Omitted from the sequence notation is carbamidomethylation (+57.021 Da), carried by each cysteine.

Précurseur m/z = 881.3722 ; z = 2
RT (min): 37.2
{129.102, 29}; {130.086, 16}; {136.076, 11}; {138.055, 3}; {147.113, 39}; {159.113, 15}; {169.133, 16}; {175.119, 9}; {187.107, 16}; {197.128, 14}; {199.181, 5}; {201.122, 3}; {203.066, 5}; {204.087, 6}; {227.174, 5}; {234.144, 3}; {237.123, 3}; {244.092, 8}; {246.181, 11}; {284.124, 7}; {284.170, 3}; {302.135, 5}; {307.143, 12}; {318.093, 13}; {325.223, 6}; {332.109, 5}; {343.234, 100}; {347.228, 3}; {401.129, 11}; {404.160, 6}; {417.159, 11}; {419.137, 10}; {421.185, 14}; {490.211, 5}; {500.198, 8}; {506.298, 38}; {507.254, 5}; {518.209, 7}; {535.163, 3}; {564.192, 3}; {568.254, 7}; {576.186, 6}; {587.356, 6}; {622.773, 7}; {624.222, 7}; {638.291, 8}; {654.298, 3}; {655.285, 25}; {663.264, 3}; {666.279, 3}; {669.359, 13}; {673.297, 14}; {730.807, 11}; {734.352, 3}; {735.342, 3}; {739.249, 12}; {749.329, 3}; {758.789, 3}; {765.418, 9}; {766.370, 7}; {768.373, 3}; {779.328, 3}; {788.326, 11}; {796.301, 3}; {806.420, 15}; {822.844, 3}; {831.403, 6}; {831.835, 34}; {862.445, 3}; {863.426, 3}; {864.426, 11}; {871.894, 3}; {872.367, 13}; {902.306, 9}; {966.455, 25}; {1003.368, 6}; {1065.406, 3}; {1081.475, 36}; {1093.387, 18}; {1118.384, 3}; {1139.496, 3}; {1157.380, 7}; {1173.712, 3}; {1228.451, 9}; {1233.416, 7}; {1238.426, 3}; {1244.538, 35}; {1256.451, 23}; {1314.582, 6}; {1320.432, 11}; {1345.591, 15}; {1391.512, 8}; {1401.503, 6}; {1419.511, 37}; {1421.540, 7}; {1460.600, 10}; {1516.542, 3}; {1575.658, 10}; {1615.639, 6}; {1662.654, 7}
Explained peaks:
147.11	y1+
246.18	y2+
343.23	y3+
506.30	y4+
669.36	y5+
806.42	y6+
966.46	y7+
1081.48	y8+
1244.54	y9+
622.77	y9++
1345.59	y10+
673.30	y10++
1460.60	y11+
730.81	y11++
1575.66	y12+
788.33	y12++
1662.65	y13+
831.84	y13++
187.11	b2+
302.14	b3+
417.16	b4+
518.21	b5+
796.30	b7+
1093.39	b9+
1256.45	b10+
1419.51	b11+
758.79	b12++
1615.64	b13+
129.10	y1-H2O+
130.09	y1-NH3+
325.22	y3-H2O+
779.33	y12-H2O++
822.84	y13-H2O++
284.12	b3-H2O+
500.20	b5-H2O+
663.26	b6-H2O+
1238.43	b10-H2O+
1401.50	b11-H2O+
159.11	a2+
490.21	a5+
1228.45	a10+
1391.51	a11+
872.37	parent-H2O++
169.13	internal PV-CO
197.13	internal PV
203.07	internal SD
318.09	internal SDD
332.11	internal DDT
576.19	internal YDCH
624.22	internal CHYY
136.08	immonium Y
Interpretation: VSDDTYDCHYYPVK [99%]
Modified residues: only the fixed ones | Elemental formula: C78H108N18O27S | Bond coverage: 13 of 13 | Neutral mass: 1760.730 Da | Residues the ladder does not order: none

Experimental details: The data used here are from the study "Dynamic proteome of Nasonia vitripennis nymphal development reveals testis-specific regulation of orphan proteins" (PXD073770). Organism: Nasonia vitripennis. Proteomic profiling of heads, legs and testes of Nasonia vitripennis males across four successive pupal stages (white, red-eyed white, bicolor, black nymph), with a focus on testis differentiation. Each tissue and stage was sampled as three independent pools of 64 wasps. The proteins had been digested by trypsin. Data acquired on Q Exactive HF.